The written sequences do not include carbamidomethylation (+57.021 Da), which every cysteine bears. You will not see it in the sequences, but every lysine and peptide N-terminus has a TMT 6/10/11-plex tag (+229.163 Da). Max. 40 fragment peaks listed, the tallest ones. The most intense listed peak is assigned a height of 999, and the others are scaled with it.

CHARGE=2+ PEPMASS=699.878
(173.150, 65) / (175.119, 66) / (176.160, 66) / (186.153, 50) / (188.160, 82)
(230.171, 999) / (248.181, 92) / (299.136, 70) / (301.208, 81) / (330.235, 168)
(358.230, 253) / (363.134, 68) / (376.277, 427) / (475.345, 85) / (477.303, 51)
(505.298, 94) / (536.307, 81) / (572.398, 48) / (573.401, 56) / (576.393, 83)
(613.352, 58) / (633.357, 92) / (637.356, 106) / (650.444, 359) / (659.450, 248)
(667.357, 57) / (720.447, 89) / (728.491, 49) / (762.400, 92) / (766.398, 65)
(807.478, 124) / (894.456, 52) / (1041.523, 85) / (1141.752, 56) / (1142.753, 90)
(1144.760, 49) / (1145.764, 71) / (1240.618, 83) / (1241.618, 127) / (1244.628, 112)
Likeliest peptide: QFQETCK
Est. probability: 99%
Competing matches: n/a
Modified residues: only the fixed ones | Molecular formula: C55[13C]8H101N13[15N]2O18S | Calculated monoisotopic mass: 1397.7379 Da | Intensity explained: 51% | Precursor neutral mass: 1397.741 Da | Order taken from the database: none
Explained peaks: 376.277 = y1, 536.307 = y2, 637.356 = y3, 766.398 = y4, 894.456 = y5, 1041.523 = y6, 358.230 = b1, 505.298 = b2, 633.357 = b3, 762.400 = b4, 330.235 = a1, 477.303 = a2, 230.171 = cleaved tag

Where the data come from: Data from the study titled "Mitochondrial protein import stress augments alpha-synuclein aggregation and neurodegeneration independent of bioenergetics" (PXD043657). Material from Mus musculus was analysed. The digestion used trypsin. These spectra were measured on Orbitrap Fusion Lumos.